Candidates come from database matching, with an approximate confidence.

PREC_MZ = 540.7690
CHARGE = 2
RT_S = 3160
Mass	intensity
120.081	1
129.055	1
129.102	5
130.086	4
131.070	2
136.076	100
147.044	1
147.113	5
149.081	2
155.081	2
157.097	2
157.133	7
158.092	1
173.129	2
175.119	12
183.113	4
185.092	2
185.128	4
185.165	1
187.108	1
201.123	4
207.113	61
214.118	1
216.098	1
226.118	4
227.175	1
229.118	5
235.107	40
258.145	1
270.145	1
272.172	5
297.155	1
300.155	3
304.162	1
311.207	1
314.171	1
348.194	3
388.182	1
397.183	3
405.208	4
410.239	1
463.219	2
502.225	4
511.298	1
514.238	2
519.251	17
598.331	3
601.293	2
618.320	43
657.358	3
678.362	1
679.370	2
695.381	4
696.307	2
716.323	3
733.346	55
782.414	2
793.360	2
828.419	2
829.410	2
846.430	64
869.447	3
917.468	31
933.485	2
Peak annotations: y_1 = 175.119, y_2 = 304.162, y_3 = 405.208, y_4 = 519.251, y_5 = 618.320, y_6 = 733.346, y_7 = 846.430, y_8 = 917.468, b_2 = 235.107, b_3 = 348.194, b_4 = 463.219, y_1-NH3 = 158.092, y_3-NH3 = 388.182, y_4-NH3 = 502.225, y_5-NH3 = 601.293, y_6-NH3 = 716.323, y_7-H2O = 828.419, y_7-NH3 = 829.410, a_2 = 207.113, AL-CO internal = 157.133, AL internal = 185.128, LD-CO internal = 201.123, VN internal = 214.118, NT internal = 216.098, LD internal = 229.118, ALD internal = 300.155, Imm-Y = 136.076
Top candidate: YALDVNTER (very strong, 99%)
Mods: none | Chemical formula: C46H73N13O17 | Calculated mass: 1079.5247 Da | Precursor error: -1.2 ppm | Bonds covered: 8 of 8 | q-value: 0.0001 | Source protein: non-specific serine/threonine protein kinase (AXG93_163s1400, A0A176VD59) | Organism: Marchantia polymorpha | Precursor neutral mass: 1079.523 Da | Stretches of unproven order: none

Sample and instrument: The sample was taken from Marchantia polymorpha. Cleaved with trypsin. The mass spectrometer used was Orbitrap Exploris 480, with HCD as the fragmentation method.